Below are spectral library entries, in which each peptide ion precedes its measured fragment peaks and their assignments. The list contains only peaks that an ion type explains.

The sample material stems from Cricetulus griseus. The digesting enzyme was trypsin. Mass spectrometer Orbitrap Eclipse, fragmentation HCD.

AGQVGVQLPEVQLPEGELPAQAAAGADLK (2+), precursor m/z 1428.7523
257.125 8 b_3
260.196 5 y_2
285.156 6 internal GQV
398.238 5 internal GVQL
413.215 7 b_5
454.226 5 internal PEVQ
484.286 4 a_6
495.255 6 b_6-NH3
503.283 10 y_5
512.281 14 b_6
567.314 7 internal PEVQL
574.323 11 y_6
623.314 8 b_7-NH3
640.338 16 b_7
645.355 8 y_7
716.395 6 y_8
725.428 6 a_8
735.409 9 b_8-H2O
736.402 14 b_8-NH3
753.423 49 b_8
979.503 6 b_10
1012.536 48 y_11
1052.540 5 y_21++
1078.589 13 b_11
1125.618 11 y_12
1206.637 13 b_12
1319.732 17 b_13
1519.771 6 y_16-H2O
1537.778 100 y_16
1650.873 25 y_17
1761.911 11 y_18-NH3
1778.919 15 y_18
1844.953 12 b_18
1877.992 7 y_19
2007.017 5 y_20
2086.047 4 y_21-H2O
2087.083 4 y_21-NH3
2104.094 100 y_21
2217.165 17 y_22
2501.347 5 y_25
Confidence: near certain

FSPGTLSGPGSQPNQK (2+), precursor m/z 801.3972
155.082 5 internal PG
207.112 8 a_2
212.103 3 internal PN
235.107 4 b_2
238.118 12 internal PGT-H2O
256.128 18 internal PGT
258.146 3 y_2-NH3
275.172 2 y_2
340.161 4 internal QPN
369.212 9 internal PGTL
456.244 10 internal PGTLS
469.244 5 y_4-NH3
472.218 4 b_5-H2O
486.266 43 y_4
490.227 3 b_5
585.303 6 b_6-H2O
598.307 3 y_12-H2O++
603.316 4 b_6
614.330 2 y_5
675.344 19 y_14-H2O++
675.841 24 y_14-NH3++
684.347 100 y_14++
701.350 3 y_6
719.354 3 y_15-NH3++
727.864 5 y_15++
728.365 8 y_15++ iso1
758.380 3 y_7
792.401 7 p-H2O++
855.428 29 y_8
883.440 7 b_10-H2O
894.445 3 y_9-H2O
895.423 5 y_9-NH3
912.450 37 y_9
970.470 3 b_11-H2O
981.469 3 y_10-H2O
982.457 4 y_10-NH3
999.480 48 y_10
1112.568 13 y_11
1213.610 5 y_12
1270.638 6 y_13
1367.700 8 y_14
Confidence: near certain

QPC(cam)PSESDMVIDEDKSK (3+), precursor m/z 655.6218
157.097 5 internal PS-CO
185.091 4 internal PS
203.066 5 internal SD
208.107 10 b_2-H2O
209.091 18 b_2-NH3
226.118 8 b_2
229.118 6 internal ID
234.144 11 y_2
244.128 7 internal DK
361.170 4 y_6++
362.239 14 y_3
369.122 51 b_3-NH3
417.713 19 y_7++
467.249 6 y_8++
477.266 11 y_4
532.762 5 y_9++
553.213 5 b_5-NH3
580.585 5 y_15+++
580.920 7 y_15+++ iso1
606.307 21 y_5
633.794 5 y_11++
649.621 12 p-H2O+++
681.267 5 b_6-H2O
682.252 7 b_6-NH3
703.318 6 y_6-H2O
721.334 82 y_6
741.825 8 y_13++
742.328 9 y_13++ iso1
781.355 8 y_14-H2O++
790.360 51 y_14++
816.404 6 y_7-H2O
834.418 100 y_7
861.363 5 y_15-H2O++
870.362 8 y_15++
883.322 48 b_8-H2O
901.336 19 b_8
933.489 26 y_8
1014.361 39 b_9-H2O
1032.357 12 b_9
1064.528 12 y_9
1113.429 20 b_10-H2O
1131.452 5 b_10
1179.546 6 y_10
1266.576 7 y_11
1482.660 4 y_13
Confidence: near certain